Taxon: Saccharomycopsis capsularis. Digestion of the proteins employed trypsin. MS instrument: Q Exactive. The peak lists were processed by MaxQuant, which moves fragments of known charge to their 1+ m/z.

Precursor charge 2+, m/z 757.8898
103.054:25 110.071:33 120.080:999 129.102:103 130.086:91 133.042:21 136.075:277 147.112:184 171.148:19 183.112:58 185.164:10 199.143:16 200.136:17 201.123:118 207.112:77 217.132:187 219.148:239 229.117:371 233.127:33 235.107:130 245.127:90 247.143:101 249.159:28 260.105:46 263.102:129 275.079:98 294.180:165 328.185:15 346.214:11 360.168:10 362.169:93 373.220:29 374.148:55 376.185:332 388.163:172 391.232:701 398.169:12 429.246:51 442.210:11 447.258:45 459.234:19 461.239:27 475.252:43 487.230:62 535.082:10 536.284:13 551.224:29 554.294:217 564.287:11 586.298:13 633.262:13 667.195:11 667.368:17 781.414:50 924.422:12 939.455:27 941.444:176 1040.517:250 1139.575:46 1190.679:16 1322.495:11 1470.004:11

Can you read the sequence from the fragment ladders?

The 2+ precursor ion, m/z 757.8898, has neutral mass 1513.765 Da.

y ladder, starting at 19.018 for water plus a proton, read from the C-terminus:
y1 147.112: +128.094 = K
y2 294.180: +147.068 = F
y3 391.232: +97.052 = P
y4 554.294: +163.062 = Y
y5 667.368: +113.074 = L/I
y6 781.414: +114.046 = N
y7 941.444: +160.030 = C(+57.02)
y8 1040.517: +99.073 = V
y9 1139.575: +99.058 = V
Delta (MH+ - last y): 375.20 = an unread stretch

The b-ion series, read from the N-terminus, with a start of 1.007 (one proton):
b2 229.117: +228.110 = perhaps D + L/I, or E + V, or M + P (order unknown)
b3 376.185: +147.068 = F
b4 475.252: +99.067 = V

Reading, N- to C-terminus: <228.110>FVVC(+57.02)NLYPFK (unresolved stretches are given as masses). I and L are not distinguished.

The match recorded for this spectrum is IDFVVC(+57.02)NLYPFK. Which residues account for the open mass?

228.110 = ID (calculated 228.111)
Total: 1513.764 Da calculated, 1513.765 Da from the precursor.

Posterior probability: 99%
What each peak is:
  120.080 imm. F
  129.102 y1-H2O
  130.086 y1-NH3
  133.042 imm. C(cam)
  136.075 imm. Y
  147.112 y1
  171.148 int VV-CO
  199.143 int VV
  201.123 a2
  217.132 int PF-CO
  219.148 int FV-CO
  229.117 b2
  235.107 int DF-CO
  245.127 int PF
  247.143 int FV
  260.105 int VC(+57.02)
  263.102 int DF
  275.079 int C(+57.02)N
  294.180 y2
  362.169 int DFV
  373.220 y3-H2O
  374.148 int VC(+57.02)N
  376.185 b3
  388.163 int C(+57.02)NL
  391.232 y3
  447.258 a4
  461.239 int DFVV
  475.252 b4
  487.230 int VC(+57.02)NL
  536.284 y4-H2O
  551.224 int C(+57.02)NLY
  554.294 y4
  667.368 y5
  781.414 y6
  924.422 y7-NH3
  941.444 y7
  1040.517 y8
  1139.575 y9